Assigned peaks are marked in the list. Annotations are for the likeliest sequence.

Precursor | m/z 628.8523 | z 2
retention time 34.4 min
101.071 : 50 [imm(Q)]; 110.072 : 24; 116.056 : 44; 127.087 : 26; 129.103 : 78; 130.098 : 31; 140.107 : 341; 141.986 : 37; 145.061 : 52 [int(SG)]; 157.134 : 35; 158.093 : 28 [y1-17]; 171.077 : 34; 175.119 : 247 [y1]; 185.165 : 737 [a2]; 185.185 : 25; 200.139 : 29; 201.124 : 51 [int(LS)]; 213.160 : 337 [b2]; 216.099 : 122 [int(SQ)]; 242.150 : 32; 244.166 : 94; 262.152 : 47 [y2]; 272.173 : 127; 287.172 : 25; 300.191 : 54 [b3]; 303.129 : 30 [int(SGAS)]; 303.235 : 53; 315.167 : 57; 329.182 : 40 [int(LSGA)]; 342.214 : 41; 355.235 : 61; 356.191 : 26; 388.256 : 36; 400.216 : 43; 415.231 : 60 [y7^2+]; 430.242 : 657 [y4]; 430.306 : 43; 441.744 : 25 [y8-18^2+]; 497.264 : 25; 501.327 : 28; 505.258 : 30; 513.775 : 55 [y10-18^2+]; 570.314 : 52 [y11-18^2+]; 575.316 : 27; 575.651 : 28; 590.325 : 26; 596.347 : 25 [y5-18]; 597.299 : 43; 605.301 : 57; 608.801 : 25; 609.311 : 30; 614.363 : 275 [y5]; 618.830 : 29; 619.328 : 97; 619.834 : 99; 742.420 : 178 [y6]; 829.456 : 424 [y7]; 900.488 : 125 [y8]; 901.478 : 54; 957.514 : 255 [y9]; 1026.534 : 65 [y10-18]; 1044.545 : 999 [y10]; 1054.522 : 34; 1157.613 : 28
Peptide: VLSGASQK[Propionyl]PASR
Probability: 90%
Mods: propionylation on K8; Calculated mass: 1255.6884 Da; Share of listed intensity explained: 71%; Bonds covered: 9 of 11; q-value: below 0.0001; From protein: Pyruvate dehydrogenase E1 component subunit alpha, somatic form, mitochondrial (PDHA1, P08559); Location: 11-22; Species: Homo sapiens; Neutral mass: 1255.690 Da

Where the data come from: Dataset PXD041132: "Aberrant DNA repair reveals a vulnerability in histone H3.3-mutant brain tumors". Sample: Homo sapiens. Sample conditions: strain: U2OS; material: cells (histone gel bands from total extract). Digestion: trypsin. The peptide ions were fragmented by HCD; the mass spectrometer was Q Exactive HF.